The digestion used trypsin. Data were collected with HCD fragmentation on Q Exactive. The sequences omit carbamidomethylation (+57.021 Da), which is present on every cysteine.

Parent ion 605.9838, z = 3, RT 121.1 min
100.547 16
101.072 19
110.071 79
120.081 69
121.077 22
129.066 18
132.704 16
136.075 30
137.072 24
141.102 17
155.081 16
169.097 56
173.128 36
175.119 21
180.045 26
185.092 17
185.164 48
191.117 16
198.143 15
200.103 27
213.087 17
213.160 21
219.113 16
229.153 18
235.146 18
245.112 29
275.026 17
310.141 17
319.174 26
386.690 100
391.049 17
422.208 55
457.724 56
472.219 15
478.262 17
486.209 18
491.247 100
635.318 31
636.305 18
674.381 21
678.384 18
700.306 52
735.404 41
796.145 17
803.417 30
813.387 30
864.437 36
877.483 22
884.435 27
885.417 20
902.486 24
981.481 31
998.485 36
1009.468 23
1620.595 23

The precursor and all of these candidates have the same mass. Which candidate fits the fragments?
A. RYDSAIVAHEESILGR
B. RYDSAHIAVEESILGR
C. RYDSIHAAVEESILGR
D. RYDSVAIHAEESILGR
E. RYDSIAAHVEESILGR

C = RYDSIHAAVEESILGR.

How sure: 99%
Explained peaks:
| m/z | ion |
|---|---|
| 110.071 | immonium H |
| 136.075 | immonium Y |
| 175.119 | y(1)+ |
| 386.690 | b(6)++ |
| 422.208 | b(7)++ |
| 457.724 | b(8)++ |
| 478.262 | y(9)-H2O++ |
| 635.318 | b(5)+ |
| 636.305 | b(11)++ |
| 674.381 | y(6)+ |
| 803.417 | y(7)+ |
| 902.486 | y(8)+ |